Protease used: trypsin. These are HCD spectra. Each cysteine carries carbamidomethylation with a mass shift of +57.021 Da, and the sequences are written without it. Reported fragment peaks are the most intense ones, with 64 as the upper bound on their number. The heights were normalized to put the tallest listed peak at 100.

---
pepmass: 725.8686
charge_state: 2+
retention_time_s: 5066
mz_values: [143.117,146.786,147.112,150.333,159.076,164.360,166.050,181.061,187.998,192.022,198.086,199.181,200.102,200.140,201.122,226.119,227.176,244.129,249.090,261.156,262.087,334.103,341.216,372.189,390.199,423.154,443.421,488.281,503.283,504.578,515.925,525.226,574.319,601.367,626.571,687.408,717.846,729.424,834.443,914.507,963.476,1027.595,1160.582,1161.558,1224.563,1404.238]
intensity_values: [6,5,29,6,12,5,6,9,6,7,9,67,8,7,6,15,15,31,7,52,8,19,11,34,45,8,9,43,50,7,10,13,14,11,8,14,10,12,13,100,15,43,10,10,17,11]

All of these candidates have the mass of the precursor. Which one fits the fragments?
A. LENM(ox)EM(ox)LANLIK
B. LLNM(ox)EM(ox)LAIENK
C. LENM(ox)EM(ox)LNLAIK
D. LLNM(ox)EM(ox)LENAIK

Option B, LLNM(ox)EM(ox)LAIENK. Matched b and y fragment ions: 1 for A, 11 for B, 1 for C and 8 for D.

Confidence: 99%
Fragment annotation: 147.112 is y1 | 199.181 is a2 | 227.176 is b2 | 244.129 is y2-NH3 | 261.156 is y2 | 262.087 is internal NM(ox) | 341.216 is b3 | 372.189 is y3-H2O | 390.199 is y3 | 503.283 is y4 | 574.319 is y5 | 687.408 is y6 | 834.443 is y7 | 963.476 is y8 | 1224.563 is y10